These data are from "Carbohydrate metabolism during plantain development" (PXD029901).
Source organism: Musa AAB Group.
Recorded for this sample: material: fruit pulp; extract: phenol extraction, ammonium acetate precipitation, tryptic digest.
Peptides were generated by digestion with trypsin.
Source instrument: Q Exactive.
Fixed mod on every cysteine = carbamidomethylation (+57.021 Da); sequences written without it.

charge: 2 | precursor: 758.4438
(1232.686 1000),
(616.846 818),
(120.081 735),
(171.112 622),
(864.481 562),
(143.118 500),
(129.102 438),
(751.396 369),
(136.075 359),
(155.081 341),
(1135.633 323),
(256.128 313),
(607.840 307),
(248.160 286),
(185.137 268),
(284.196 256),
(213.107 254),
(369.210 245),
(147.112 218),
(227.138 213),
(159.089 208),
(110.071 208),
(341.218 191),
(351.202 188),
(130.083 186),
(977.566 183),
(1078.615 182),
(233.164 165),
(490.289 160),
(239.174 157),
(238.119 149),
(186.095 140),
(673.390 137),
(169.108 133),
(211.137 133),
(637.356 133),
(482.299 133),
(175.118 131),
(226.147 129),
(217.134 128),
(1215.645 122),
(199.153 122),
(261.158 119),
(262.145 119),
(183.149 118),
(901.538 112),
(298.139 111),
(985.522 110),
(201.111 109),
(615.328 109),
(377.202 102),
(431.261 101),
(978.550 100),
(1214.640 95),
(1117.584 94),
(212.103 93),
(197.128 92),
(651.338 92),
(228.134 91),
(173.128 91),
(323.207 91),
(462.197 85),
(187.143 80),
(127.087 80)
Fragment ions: 147.112 y(1) +K, 248.160 y(2) +T, 377.202 y(3) +E, 490.289 y(4) +L, 637.356 y(5) +F, 751.396 y(6) +N, 864.481 y(7) +I, 977.566 y(8) +I, 1078.615 y(9) +T, 1135.633 y(10) +G, 1232.686 y(11) +P, 616.846 y(11)^2, 673.390 y(12)^2 +I, 171.112 b(2) +GI, 284.196 b(3) +I, 129.102 y(1)-18, 607.840 y(11)-18^2, 143.118 a(2), 127.087 internal PG-28, 155.081 internal PG, 228.134 internal IN, 233.164 internal FL-28, 238.119 internal PGT-18, 256.128 internal PGT, 261.158 internal FL, 341.218 internal IIN, 369.210 internal IPGT, 482.299 internal PGTII, 120.081 F immonium
Candidate: GIIPGTIINFLETK
Confidence: 0.99
Competing matches: n/a
Elemental formula: C71H118N16O20
Calculated monoisotopic mass: 1514.8708 Da
Matched intensity: 65%
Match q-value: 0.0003
Protein: Patatin (GSMUA_150130.1, A0A804JCD4)
Position in protein: 42-55
Neutral mass: 1514.873 Da
Residues the ladder does not order: G1-I2